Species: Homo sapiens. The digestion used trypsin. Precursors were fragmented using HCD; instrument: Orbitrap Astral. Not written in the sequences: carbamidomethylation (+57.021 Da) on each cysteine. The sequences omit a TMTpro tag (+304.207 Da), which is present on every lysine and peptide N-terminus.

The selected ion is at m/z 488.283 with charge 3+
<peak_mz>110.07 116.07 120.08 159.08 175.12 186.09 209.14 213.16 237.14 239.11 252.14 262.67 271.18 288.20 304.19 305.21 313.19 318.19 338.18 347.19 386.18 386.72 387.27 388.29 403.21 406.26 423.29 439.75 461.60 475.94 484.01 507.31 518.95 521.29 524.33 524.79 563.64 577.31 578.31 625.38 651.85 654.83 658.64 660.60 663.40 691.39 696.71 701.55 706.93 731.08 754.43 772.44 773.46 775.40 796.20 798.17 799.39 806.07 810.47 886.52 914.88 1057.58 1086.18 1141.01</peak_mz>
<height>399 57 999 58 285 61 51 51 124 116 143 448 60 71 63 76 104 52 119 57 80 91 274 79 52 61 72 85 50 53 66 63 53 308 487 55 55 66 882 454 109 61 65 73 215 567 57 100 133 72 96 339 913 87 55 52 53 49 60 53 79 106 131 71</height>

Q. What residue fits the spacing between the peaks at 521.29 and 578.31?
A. Measured gap 57.02 versus residue mass 57.02: a match to glycine (G).

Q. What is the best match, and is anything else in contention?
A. TDGLFTHVLR (secure, 99%)

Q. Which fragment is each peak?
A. y1 at 175.12, y2 at 288.20, y3 at 387.27, y4 at 524.33, y4++ at 262.67, y5 at 625.38, y5++ at 313.19, y6 at 772.44, y6++ at 386.72, y9 at 1057.58, b1 at 406.26, b2 at 521.29, b3 at 578.31, b4 at 691.39, y2-NH3 at 271.18, y4-NH3 at 507.31, y5-H2O++ at 304.19, y6-H2O at 754.43, a4 at 663.40, int(HV-CO) at 209.14, int(VL) at 213.16, int(HV) at 237.14, int(TH) at 239.11, int(THV) at 338.18, int(FTH) at 386.18, Imm-H at 110.07, Imm-F at 120.08, cleaved tag at 305.21

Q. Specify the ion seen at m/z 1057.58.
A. What appears at m/z 1057.58 is y9, namely the last 9 residues (DGLFTHVLR), charge 1+.

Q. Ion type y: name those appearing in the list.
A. y1, y2, y3, y4, y5, y6 and y9.

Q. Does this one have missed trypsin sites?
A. There are none.